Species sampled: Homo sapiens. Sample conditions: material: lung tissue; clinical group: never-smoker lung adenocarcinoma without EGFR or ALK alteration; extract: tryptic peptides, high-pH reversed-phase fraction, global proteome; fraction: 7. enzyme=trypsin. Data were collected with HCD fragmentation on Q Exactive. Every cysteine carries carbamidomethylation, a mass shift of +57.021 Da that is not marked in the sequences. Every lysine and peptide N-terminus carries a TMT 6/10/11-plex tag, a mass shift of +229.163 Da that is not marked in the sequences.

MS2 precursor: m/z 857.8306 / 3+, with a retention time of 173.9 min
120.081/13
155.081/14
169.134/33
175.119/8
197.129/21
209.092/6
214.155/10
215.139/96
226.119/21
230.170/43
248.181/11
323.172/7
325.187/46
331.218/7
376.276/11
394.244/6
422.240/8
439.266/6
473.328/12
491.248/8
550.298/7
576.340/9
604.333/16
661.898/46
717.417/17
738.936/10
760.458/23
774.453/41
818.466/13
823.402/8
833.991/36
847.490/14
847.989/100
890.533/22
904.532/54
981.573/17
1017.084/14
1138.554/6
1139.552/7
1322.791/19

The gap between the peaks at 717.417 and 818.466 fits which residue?
The gap comes to 101.049. The residue that fits is threonine (T), residue mass 101.048.

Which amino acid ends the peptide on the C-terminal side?
Valine (V)

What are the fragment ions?
120.08 = imm(F); 155.08 = internal-PG; 197.13 = y2-H2O; 215.14 = y2; 226.12 = internal-QP; 230.17 = whole tag; 323.17 = internal-PGAP; 325.19 = y3-H2O; 331.22 = b1; 422.24 = internal-PVQP; 491.25 = b2; 550.30 = internal-PGAPVQ; 576.34 = a3; 604.33 = b3; 661.90 = b7++; 717.42 = b4; 738.94 = b9++; 774.45 = b10++; 818.47 = b5; 847.99 = b11++; 904.53 = b12++; 981.57 = b14++; 1017.08 = b15++; 1322.79 = b7

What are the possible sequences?
#1 TCLITFKPGAFIPGAPVQPV | confident

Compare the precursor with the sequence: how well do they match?
Compared with the calculated m/z (857.8306), the error amounts to 0.0 ppm.

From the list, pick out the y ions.
y2.